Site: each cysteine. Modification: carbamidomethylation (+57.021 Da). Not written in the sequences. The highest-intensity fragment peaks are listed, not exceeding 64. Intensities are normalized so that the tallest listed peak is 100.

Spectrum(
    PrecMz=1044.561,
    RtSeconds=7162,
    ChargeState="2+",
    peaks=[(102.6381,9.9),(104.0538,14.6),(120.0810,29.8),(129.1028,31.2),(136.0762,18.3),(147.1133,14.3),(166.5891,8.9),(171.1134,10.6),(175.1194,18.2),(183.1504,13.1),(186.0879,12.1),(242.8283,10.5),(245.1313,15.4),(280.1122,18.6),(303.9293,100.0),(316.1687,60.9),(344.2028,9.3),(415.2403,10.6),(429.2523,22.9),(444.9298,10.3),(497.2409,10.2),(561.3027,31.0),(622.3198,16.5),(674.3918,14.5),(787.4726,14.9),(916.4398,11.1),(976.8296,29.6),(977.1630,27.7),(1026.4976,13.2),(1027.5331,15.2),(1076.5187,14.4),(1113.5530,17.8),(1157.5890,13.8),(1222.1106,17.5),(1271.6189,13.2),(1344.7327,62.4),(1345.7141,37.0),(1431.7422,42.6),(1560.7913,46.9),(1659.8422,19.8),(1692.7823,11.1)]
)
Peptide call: MLALVESPESMILLGSIER
Confidence: secure, 99%
Molecular formula: C91H158N22O29S2
Theoretical neutral mass: 2087.1006 Da
Explained intensity: 40%
Bonds covered: 10 of 18
Source protein: Chloride channel protein 2 (Clcn2, Q9R0A1)
Organism: Mus musculus
Observed mass: 2087.107 Da
Order not shown by the fragments: M1-L2, P8-I12, G15-E18
Ions assigned: 175.1194 y1 +R; 561.3027 y5; 674.3918 y6 +L; 787.4726 y7 +L; 1344.7327 y12; 1431.7422 y13 +S; 1560.7913 y14 +E; 1659.8422 y15 +V; 245.1313 b2 +ML; 316.1687 b3 +A; 429.2523 b4 +L; 104.0538 M immonium

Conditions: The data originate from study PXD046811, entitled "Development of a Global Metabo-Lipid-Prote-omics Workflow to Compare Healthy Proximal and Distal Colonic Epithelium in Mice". The material is from Mus musculus. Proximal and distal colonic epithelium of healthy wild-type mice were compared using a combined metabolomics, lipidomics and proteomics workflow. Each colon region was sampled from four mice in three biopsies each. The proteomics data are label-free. Experimental condition: genotype: wild type; health: healthy. The digestion used trypsin. The instrument in this experiment was Q Exactive HF-X; ions were fragmented by HCD.